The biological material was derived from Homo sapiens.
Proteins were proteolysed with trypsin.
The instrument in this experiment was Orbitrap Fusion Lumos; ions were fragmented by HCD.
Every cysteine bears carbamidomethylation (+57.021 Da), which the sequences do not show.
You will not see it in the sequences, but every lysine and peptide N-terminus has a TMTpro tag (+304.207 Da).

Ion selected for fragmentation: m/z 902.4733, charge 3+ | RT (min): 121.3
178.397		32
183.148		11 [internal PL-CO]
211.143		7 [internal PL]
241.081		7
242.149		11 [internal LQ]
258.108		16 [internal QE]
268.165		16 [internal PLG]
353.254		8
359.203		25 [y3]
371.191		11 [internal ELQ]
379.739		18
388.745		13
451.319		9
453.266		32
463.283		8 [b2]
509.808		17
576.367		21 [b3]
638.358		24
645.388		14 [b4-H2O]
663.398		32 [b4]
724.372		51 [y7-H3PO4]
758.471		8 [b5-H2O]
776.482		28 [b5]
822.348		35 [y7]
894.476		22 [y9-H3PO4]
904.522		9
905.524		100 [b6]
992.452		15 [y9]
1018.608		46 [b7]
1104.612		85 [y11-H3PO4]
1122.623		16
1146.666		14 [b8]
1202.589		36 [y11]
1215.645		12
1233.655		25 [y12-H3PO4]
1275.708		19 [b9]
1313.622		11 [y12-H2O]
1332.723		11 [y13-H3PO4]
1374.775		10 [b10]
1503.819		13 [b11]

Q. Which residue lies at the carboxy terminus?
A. Residue: arginine (R).

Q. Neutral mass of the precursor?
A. The value is 2704.398 Da, the product of (m/z − 1.00728) and 3.

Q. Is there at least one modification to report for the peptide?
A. Yes, the peptide carries phosphorylation on S19.

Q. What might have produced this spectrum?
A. SALSLELQEVEPLGLPQAS[Phospho]PSR - 0.98

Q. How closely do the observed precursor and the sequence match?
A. The deviation from the calculated m/z of 902.4742 is -1.1 ppm.

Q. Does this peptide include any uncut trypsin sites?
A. No missed cleavages.